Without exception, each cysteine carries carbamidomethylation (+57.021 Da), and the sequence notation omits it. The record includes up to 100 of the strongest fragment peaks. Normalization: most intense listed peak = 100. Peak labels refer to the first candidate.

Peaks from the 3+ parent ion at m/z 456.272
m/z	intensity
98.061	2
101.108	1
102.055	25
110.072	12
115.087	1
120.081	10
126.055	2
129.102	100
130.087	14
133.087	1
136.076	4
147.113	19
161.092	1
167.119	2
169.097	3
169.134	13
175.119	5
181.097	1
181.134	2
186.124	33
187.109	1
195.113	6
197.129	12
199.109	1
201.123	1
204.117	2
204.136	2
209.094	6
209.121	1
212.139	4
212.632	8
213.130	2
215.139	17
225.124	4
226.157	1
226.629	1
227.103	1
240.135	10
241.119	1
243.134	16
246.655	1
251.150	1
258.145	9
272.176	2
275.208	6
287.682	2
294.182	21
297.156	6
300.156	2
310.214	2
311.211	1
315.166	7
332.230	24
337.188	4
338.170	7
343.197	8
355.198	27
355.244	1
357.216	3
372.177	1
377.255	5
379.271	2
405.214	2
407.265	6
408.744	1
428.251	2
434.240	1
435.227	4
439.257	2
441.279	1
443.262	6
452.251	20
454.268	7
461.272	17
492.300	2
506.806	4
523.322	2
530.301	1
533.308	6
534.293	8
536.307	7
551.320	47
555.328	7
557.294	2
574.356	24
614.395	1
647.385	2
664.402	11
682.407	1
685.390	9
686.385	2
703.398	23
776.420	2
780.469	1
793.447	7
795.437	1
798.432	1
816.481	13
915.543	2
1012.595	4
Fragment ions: 147.11 -> y1 | 275.21 -> y2 | 332.23 -> y3 | 461.27 -> y4 | 574.36 -> y5 | 287.68 -> y5++ | 703.40 -> y6 | 816.48 -> y7 | 408.74 -> y7++ | 915.54 -> y8 | 506.81 -> y9++ | 555.33 -> y10++ | 258.15 -> b2 | 355.20 -> b3 | 452.25 -> b4 | 226.63 -> b4++ | 551.32 -> b5 | 664.40 -> b6 | 793.45 -> b7 | 129.10 -> y1-H2O | 130.09 -> y1-NH3 | 443.26 -> y4-H2O | 685.39 -> y6-H2O | 343.20 -> y6-H2O++ | 240.14 -> b2-H2O | 241.12 -> b2-NH3 | 337.19 -> b3-H2O | 338.17 -> b3-NH3 | 169.10 -> b3-H2O++ | 434.24 -> b4-H2O | 435.23 -> b4-NH3 | 533.31 -> b5-H2O | 534.29 -> b5-NH3 | 776.42 -> b7-NH3 | 101.11 -> a1 | 523.32 -> a5 | 167.12 -> int PP-CO | 169.13 -> int PV-CO | 186.12 -> int GK | 195.11 -> int PP | 197.13 -> int PV | 199.11 -> int EP-CO | 209.09 -> int EP-H2O | 215.14 -> int LE-CO | 225.12 -> int LE-H2O | 227.10 -> int EP | 243.13 -> int LE | 294.18 -> int PPV | 297.16 -> int EGK-H2O | 300.16 -> int LEG | 310.21 -> int PVL | 315.17 -> int EGK | 372.18 -> int ELE | 407.27 -> int PPVL | 428.25 -> int LEGK | 439.26 -> int PVLE | 536.31 -> int PPVLE | 102.06 -> imm E
Peptide: KEPPVLELEGKK
ID confidence: secure
Mods: none
Formula: C62H107N15O19
Monoisotopic mass: 1365.7868 Da
Explained intensity: 86%
Source protein: Adenylyl cyclase-associated protein (CAP1, A0ABI8AJ08)
Position in protein: 321-332

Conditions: Origin (species): Felis catus. Conditions of this sample: material: brain tissue; health: healthy. Digest: trypsin. Peptides were fragmented with HCD and the spectra were recorded on Q Exactive HF.